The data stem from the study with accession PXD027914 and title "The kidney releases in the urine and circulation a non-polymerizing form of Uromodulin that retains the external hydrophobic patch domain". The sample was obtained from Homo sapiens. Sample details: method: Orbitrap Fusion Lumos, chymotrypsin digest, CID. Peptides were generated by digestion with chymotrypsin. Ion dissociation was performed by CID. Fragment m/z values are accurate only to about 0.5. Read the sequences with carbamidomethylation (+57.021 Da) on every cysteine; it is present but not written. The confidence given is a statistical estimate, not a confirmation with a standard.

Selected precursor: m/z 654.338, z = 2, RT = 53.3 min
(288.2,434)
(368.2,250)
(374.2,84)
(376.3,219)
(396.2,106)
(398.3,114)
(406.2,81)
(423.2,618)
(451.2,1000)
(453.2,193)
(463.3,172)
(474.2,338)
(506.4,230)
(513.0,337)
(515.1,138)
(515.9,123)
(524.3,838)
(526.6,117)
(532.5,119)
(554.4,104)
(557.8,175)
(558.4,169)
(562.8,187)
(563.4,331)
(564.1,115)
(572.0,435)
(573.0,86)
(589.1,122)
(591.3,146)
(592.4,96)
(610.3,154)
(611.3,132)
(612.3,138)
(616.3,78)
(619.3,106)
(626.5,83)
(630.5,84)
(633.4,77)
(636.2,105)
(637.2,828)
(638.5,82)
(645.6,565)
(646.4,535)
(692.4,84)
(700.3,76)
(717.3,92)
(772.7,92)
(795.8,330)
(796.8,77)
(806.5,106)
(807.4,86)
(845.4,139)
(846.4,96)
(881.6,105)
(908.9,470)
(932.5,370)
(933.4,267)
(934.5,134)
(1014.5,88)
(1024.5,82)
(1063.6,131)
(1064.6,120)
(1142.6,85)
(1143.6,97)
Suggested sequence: MIEQNTKSPLF (confidence 99%)
Source protein: Alpha-1-antitrypsin (SERPINA1, P01009)
Residues: 398-408
Organism: Homo sapiens
Order not shown by the fragments: P9-L10
Peaks accounted for:
y3 376.3
y4 463.3
y5 591.3
y6 692.4
y7 806.5
y9 1063.6
y9 2+ 532.5
y10 2+ 589.1
b3 374.2
b5 616.3
b6 717.3
b7 845.4
b7 2+ 423.2
b8 932.5
b10 1142.6
b10 2+ 572.0
b6-NH3 700.3
a4 474.2
precursor-H2O 2+ 645.6
b7 isotope 846.4
b8 isotope 933.4